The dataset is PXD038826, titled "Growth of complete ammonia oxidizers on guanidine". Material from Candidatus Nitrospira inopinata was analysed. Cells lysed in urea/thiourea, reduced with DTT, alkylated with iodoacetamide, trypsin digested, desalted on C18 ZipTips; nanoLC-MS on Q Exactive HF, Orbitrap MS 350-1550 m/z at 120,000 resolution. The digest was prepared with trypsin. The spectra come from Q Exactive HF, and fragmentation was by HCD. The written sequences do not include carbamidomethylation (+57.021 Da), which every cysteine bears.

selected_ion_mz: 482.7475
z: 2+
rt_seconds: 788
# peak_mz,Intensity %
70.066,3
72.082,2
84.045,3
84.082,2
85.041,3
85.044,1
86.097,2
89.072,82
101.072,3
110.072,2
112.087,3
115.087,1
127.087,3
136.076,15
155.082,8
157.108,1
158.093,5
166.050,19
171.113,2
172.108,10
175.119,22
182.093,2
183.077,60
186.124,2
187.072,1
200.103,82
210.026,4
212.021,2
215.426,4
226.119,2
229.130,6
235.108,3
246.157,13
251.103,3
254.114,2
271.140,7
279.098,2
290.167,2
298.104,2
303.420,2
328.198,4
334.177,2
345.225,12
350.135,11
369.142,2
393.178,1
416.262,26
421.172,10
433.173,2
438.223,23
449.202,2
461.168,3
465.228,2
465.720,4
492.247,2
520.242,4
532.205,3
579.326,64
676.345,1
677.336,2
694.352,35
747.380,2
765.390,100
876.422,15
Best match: AQADYAVAR (confident, 99%)
Theoretical neutral mass: 963.4774 Da
Bonds covered: 7 of 8
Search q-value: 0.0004
Precursor neutral mass: 963.480 Da
Assigned peaks: [(175.119, "y1"), (246.157, "y2"), (345.225, "y3"), (416.262, "y4"), (579.326, "y5"), (290.167, "y5 2+"), (694.352, "y6"), (765.390, "y7"), (200.103, "b2"), (271.140, "b3"), (157.108, "y1-H2O"), (158.093, "y1-NH3"), (229.130, "y2-NH3"), (328.198, "y3-NH3"), (676.345, "y6-H2O"), (747.380, "y7-H2O"), (876.422, "y8-NH3"), (438.223, "y8-H2O 2+"), (182.093, "b2-H2O"), (183.077, "b2-NH3"), (254.114, "b3-NH3"), (369.142, "b4-NH3"), (532.205, "b5-NH3"), (172.108, "a2"), (171.113, "int(AV)"), (187.072, "int(AD)"), (235.108, "int(YA)"), (251.103, "int(DY-CO)"), (279.098, "int(DY)"), (334.177, "int(YAV)"), (350.135, "int(ADY)"), (421.172, "int(ADYA)"), (449.202, "int(DYAV)"), (72.082, "Imm-V"), (84.045, "Imm-Q-NH3"), (101.072, "Imm-Q"), (112.087, "Imm-R-NH3"), (136.076, "Imm-Y")]